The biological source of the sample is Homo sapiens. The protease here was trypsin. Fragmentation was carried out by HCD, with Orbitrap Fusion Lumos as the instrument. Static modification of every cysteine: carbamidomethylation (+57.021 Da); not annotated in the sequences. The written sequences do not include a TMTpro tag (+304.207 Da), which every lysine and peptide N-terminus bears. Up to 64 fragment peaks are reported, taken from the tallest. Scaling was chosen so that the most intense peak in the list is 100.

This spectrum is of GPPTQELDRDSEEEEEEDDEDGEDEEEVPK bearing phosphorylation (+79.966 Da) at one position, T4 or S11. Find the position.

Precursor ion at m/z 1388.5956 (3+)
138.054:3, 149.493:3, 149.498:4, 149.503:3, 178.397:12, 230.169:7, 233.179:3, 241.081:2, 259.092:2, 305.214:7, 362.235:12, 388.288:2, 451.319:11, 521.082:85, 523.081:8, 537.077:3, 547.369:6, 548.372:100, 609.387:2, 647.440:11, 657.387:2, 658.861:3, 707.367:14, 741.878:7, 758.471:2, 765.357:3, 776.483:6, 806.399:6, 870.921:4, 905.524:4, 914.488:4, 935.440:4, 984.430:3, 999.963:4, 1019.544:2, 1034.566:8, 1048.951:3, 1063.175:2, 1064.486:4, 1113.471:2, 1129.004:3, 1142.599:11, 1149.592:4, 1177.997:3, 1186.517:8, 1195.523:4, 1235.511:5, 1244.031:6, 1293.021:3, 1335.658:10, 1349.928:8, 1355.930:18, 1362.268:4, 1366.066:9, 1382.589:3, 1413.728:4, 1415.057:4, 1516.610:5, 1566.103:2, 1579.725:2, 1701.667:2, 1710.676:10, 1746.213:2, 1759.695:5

On the basis of b10^2 at 707.367, b8 at 1142.599 and b10 at 1413.728, the site that fits is S11, not T4. The site of modification is S11; the peptide is GPPTQELDRDS[+79.9663]EEEEEEDDEDGEDEEEVPK.

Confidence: very high
Matched peaks:
| m/z | ion |
|---|---|
| 451.319 | y1 |
| 548.372 | y2 |
| 647.440 | y3 |
| 776.483 | y4 |
| 905.524 | y5 |
| 1034.566 | y6 |
| 1149.592 | y7 |
| 1335.658 | y9 |
| 1579.725 | y11 |
| 362.235 | b1 |
| 657.387 | b4 |
| 914.488 | b6 |
| 1142.599 | b8 |
| 1413.728 | b10 |
| 707.367 | b10^2 |
| 984.430 | b14^2 |
| 1048.951 | b15^2 |
| 1113.471 | b16^2 |
| 1177.997 | b17^2 |
| 1235.511 | b18^2 |
| 1293.021 | b19^2 |
| 1415.057 | b21^2 |
| 758.471 | y4-H2O |
| 741.878 | b11-H3PO4^2 |
| 806.399 | b12-H3PO4^2 |
| 870.921 | b13-H3PO4^2 |
| 935.440 | b14-H3PO4^2 |
| 999.963 | b15-H3PO4^2 |
| 1064.486 | b16-H3PO4^2 |
| 1129.004 | b17-H3PO4^2 |
| 1186.517 | b18-H3PO4^2 |
| 1244.031 | b19-H3PO4^2 |
| 1366.066 | b21-H3PO4^2 |
| 1516.610 | b24-H3PO4^2 |
| 1759.695 | b28-H3PO4^2 |
| 1355.930 | precursor-H3PO4^3 |
| 1382.589 | precursor-H2O^3 |
| 241.081 | int. EE-H2O |
| 259.092 | int. EE |
| 305.214 | intact tag |